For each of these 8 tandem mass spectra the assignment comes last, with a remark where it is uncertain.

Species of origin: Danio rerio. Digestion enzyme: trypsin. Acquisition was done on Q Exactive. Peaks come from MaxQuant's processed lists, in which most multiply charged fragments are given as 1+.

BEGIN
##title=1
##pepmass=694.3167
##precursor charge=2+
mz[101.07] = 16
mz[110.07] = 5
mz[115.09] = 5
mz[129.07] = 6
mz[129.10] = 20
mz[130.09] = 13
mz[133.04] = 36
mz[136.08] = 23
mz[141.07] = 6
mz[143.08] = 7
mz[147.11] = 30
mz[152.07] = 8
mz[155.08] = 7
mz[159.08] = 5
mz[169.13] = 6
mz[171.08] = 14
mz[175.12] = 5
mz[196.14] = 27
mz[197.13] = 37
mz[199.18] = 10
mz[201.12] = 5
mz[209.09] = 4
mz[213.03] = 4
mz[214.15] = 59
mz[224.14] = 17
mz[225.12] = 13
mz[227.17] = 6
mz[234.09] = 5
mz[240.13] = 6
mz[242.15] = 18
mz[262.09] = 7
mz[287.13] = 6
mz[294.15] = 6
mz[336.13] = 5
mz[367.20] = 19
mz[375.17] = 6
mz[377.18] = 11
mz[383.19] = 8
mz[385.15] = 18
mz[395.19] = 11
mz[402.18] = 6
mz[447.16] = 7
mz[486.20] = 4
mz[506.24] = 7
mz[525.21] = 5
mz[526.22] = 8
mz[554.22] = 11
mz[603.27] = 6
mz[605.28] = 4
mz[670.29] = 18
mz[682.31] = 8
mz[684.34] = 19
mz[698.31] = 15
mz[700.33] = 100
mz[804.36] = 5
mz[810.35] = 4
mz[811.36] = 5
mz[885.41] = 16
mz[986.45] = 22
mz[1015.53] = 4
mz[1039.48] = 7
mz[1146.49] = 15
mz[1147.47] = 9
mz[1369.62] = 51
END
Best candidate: QLC(cam)TGQP(ox)GYGYK [40%]
Peaks accounted for: 147.11 y1 | 367.20 y3 | 700.33 y6 | 885.41 y8 | 986.45 y9 | 1146.49 y10 | 242.15 b2 | 402.18 b3 | 129.10 y1-H2O | 130.09 y1-NH3 | 811.36 y7-NH3 | 224.14 b2-H2O | 225.12 b2-NH3 | 385.15 b3-NH3 | 486.20 b4-NH3 | 670.29 b6-H2O | 101.07 a1 | 214.15 a2 | 141.07 int. TG-H2O | 143.08 int. P(ox)G-CO | 159.08 int. TG | 171.08 int. P(ox)G | 234.09 int. C(cam)T-CO | 262.09 int. C(cam)T | 287.13 int. TGQ | 447.16 int. C(cam)TGQ | 554.22 int. P(ox)GYGY | 133.04 imm(C(cam)) | 136.08 imm(Y)

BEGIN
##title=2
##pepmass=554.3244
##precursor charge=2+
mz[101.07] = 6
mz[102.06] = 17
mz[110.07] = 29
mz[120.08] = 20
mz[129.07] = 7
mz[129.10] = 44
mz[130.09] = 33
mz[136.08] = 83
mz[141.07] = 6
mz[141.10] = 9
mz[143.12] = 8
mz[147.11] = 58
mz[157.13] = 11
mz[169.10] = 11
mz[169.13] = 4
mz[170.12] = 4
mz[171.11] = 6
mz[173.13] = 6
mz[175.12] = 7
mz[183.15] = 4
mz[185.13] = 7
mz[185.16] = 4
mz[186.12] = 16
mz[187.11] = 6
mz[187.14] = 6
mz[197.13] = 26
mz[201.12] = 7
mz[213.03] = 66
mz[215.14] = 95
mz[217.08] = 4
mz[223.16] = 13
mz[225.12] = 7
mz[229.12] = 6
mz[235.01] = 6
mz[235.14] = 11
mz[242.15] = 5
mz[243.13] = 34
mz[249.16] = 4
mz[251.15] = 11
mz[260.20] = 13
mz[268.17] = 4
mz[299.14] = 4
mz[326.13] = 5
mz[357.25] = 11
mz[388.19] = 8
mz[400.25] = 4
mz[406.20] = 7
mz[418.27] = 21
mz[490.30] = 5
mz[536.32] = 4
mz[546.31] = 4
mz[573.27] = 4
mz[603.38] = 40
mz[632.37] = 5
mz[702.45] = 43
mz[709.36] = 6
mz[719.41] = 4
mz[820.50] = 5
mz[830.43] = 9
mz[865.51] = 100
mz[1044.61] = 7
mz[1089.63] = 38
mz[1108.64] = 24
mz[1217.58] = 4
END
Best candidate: ELYVK(cam)GTIK [75%]
Peaks accounted for: 147.11 y1 | 260.20 y2 | 418.27 y4 | 603.38 y5 | 702.45 y6 | 865.51 y7 | 243.13 b2 | 406.20 b3 | 129.10 y1-H2O | 130.09 y1-NH3 | 400.25 y4-H2O | 201.12 y4-NH3++ | 225.12 b2-H2O | 388.19 b3-H2O | 102.06 a1 | 215.14 a2 | 136.08 imm(Y)

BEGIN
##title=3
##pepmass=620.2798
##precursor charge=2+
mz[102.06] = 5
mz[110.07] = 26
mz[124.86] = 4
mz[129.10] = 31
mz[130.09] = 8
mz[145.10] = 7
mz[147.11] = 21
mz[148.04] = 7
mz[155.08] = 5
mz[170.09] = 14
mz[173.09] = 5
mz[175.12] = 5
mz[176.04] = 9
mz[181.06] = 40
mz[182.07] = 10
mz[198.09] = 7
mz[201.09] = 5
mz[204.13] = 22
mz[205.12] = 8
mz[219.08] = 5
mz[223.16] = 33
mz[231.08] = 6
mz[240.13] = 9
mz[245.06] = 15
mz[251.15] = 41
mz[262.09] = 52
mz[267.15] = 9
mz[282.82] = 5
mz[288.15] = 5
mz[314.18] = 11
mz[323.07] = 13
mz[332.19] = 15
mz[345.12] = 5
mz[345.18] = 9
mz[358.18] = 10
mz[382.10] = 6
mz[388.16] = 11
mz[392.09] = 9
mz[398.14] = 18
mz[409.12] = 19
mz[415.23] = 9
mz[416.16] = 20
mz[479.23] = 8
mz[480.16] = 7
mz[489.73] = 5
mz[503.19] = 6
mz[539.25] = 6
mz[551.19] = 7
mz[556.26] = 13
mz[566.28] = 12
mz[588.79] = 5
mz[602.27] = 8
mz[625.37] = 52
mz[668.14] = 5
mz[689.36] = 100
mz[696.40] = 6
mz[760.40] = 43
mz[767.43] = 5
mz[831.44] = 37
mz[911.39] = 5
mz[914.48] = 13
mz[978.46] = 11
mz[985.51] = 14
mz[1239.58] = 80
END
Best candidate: NMM(diox)AAPLM(ox)QGK [85%]
Peaks accounted for: 147.11 y1 | 204.13 y2 | 332.19 y3 | 479.23 y4 | 689.36 y6 | 345.18 y6++ | 760.40 y7 | 831.44 y8 | 409.12 b3 | 480.16 b4 | 551.19 b5 | 129.10 y1-H2O | 130.09 y1-NH3 | 314.18 y3-H2O | 415.23 y4-CH4SO | 288.15 y5-NH3++ | 625.37 y6-CH4SO | 392.09 b3-NH3 | 240.13 int. AAP | 358.18 int. PLM(ox)

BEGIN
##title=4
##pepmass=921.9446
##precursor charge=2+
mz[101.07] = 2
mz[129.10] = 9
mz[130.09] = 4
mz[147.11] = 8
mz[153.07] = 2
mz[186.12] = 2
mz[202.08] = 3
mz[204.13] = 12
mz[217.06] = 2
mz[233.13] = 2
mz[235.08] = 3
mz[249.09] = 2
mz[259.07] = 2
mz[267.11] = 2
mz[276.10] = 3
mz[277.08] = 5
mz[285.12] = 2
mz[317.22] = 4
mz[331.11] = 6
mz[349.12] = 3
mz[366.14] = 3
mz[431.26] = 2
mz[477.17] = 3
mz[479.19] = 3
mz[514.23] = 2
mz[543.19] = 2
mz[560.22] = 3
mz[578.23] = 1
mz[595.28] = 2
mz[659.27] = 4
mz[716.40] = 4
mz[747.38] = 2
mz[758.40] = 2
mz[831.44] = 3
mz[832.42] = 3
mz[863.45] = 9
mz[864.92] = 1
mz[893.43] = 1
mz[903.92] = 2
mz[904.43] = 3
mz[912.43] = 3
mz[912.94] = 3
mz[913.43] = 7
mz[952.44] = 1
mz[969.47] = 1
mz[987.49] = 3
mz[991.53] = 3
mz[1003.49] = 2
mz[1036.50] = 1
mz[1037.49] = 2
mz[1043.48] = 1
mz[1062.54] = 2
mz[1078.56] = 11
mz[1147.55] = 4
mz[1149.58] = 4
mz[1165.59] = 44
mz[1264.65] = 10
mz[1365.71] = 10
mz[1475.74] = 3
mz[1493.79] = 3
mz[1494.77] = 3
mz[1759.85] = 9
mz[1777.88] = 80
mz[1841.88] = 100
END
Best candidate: GGSM(ox)QTVSSQFRENLGK via the M+1 peak [99%]
Peaks accounted for: 147.11 y1 | 204.13 y2 | 317.22 y3 | 431.26 y4 | 716.40 y6 | 991.53 y8 | 1078.56 y9 | 1165.59 y10 | 1264.65 y11 | 1365.71 y12 | 747.38 y13++ | 202.08 b3 | 349.12 b4 | 477.17 b5 | 578.23 b6 | 129.10 y1-H2O | 130.09 y1-NH3 | 186.12 y2-H2O | 1475.74 y13-H2O | 285.12 b4-CH4SO | 331.11 b4-H2O | 514.23 b6-CH4SO | 560.22 b6-H2O | 659.27 b7-H2O | 912.43 precursor-H2O++ | 1841.88 precursor | 101.07 imm(Q)

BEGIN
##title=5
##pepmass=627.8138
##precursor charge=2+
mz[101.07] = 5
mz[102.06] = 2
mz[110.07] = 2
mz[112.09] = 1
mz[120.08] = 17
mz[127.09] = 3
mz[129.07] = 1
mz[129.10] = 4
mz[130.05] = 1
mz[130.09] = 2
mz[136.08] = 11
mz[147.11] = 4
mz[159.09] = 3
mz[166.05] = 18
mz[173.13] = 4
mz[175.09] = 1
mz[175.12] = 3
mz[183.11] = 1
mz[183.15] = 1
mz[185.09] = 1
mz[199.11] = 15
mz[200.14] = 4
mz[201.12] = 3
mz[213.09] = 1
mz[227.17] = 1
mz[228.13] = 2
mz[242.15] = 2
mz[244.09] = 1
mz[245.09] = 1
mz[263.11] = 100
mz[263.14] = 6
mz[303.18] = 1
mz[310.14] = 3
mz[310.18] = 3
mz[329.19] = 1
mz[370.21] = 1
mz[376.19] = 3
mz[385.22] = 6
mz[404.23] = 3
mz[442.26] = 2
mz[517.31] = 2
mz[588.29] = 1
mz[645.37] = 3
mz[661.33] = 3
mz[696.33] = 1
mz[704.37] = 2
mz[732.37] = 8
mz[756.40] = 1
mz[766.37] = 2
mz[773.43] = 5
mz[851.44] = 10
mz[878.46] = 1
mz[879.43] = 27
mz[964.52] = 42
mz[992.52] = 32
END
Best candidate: RIDFEAFLPM(ox) [98%]
Peaks accounted for: 166.05 y1 | 263.11 y2 | 376.19 y3 | 385.22 b3 | 661.33 b5 | 732.37 b6 | 879.43 b7 | 992.52 b8 | 199.11 y2-CH4SO | 245.09 y2-H2O | 851.44 a7 | 964.52 a8 | 102.06 imm(E) | 112.09 imm(R-NH3) | 120.08 imm(F)

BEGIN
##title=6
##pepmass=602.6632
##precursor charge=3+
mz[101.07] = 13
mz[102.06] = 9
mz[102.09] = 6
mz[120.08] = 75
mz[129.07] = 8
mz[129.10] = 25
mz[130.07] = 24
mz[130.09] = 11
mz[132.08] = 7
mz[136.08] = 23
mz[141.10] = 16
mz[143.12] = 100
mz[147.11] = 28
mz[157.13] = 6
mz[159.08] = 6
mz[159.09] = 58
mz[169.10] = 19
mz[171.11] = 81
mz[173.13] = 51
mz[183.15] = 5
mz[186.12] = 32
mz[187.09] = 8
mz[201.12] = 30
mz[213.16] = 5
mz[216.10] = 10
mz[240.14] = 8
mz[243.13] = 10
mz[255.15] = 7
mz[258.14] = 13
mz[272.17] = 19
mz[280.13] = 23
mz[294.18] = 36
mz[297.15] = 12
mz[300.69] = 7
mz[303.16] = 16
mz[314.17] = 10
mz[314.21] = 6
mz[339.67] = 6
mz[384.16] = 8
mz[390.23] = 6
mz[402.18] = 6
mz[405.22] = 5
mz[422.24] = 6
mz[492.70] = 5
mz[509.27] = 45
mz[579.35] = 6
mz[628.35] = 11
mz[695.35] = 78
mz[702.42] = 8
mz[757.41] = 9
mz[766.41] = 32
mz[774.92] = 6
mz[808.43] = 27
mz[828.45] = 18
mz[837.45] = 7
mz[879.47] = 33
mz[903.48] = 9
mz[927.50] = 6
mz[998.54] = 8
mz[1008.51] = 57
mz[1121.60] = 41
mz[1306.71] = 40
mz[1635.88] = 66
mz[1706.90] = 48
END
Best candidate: VASLEK(cam)IEAIWSQFK [85%]
Peaks accounted for: 147.11 y1 | 294.18 y2 | 422.24 y3 | 509.27 y4 | 695.35 y5 | 808.43 y6 | 879.47 y7 | 1008.51 y8 | 1121.60 y9 | 1306.71 y10 | 774.92 y12++ | 1635.88 y13 | 1706.90 y14 | 171.11 b2 | 258.14 b3 | 998.54 b9 | 129.10 y1-H2O | 130.09 y1-NH3 | 405.22 y3-NH3 | 339.67 y5-NH3++ | 766.41 y12-NH3++ | 240.14 b3-H2O | 143.12 a2 | 159.08 int. AS | 173.13 int. SL-CO | 201.12 int. SL | 216.10 int. SQ | 243.13 int. LE | 314.17 int. IEA | 384.16 int. WSQ-H2O | 402.18 int. WSQ | 101.07 imm(Q) | 102.06 imm(E) | 120.08 imm(F) | 159.09 imm(W)

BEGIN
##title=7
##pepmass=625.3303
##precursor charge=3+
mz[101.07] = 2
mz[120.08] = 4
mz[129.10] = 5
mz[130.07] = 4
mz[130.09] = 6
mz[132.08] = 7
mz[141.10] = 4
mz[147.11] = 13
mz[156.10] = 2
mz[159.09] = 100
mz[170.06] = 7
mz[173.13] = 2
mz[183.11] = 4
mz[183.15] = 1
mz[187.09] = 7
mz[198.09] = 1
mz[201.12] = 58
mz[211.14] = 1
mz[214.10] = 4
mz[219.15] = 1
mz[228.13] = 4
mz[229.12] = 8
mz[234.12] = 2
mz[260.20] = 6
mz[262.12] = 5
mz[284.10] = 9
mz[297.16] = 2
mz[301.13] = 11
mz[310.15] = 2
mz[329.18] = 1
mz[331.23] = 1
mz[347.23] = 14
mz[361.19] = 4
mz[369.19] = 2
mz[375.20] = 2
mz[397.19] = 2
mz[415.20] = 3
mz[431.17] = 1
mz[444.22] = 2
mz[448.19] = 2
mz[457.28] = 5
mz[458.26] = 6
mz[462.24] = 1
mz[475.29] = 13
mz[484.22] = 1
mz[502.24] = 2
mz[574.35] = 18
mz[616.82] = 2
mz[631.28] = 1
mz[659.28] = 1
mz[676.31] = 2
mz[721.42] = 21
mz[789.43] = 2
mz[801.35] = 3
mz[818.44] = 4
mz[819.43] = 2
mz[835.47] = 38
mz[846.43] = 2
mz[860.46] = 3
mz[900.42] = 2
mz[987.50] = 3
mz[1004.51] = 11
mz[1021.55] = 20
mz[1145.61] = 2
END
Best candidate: TAHSFEQVLADITEAIK via the M+1 peak [90%]
Peaks accounted for: 147.11 y1 | 260.20 y2 | 331.23 y3 | 789.43 y7 | 860.46 y8 | 310.15 b3 | 397.19 b4 | 801.35 b7 | 900.42 b8 | 129.10 y1-H2O | 130.09 y1-NH3 | 369.19 a4 | 101.07 imm(Q) | 120.08 imm(F)

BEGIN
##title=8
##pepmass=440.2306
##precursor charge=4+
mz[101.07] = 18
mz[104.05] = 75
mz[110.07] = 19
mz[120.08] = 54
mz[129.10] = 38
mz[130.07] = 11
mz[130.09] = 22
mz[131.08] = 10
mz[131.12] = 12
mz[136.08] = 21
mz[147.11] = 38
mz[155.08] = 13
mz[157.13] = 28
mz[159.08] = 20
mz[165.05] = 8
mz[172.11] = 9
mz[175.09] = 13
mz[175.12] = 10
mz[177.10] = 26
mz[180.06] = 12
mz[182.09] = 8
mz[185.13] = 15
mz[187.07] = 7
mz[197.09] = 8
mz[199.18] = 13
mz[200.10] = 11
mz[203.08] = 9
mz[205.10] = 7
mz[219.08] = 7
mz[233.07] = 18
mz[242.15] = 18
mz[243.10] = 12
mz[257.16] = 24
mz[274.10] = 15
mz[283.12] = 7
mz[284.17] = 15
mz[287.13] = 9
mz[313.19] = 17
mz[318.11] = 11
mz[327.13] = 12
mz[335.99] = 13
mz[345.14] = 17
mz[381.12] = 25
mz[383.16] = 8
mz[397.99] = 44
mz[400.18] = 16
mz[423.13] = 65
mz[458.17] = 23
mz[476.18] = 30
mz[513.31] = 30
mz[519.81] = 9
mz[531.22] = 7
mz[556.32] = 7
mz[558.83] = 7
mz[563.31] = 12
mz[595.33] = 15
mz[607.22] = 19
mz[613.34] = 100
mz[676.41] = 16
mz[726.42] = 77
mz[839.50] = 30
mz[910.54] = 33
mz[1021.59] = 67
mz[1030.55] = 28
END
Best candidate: MSADAMLQALLGSK(cam)HK [75%]
Peaks accounted for: 147.11 y1 | 284.17 y2 | 556.32 y4 | 613.34 y5 | 726.42 y6 | 839.50 y7 | 910.54 y8 | 519.81 y9++ | 219.08 b2 | 476.18 b5 | 607.22 b6 | 129.10 y1-H2O | 130.09 y1-NH3 | 595.33 y5-H2O | 1021.59 y9-NH3 | 458.17 b5-H2O | 131.08 int. SA-CO | 157.13 int. AL-CO | 159.08 int. SA | 172.11 int. QA-CO | 185.13 int. AL | 187.07 int. AD | 200.10 int. QA | 203.08 int. AM | 242.15 int. LQ | 274.10 int. SAD | 313.19 int. LQA | 318.11 int. DAM | 345.14 int. SADA | 101.07 imm(Q) | 104.05 imm(M) | 110.07 imm(H)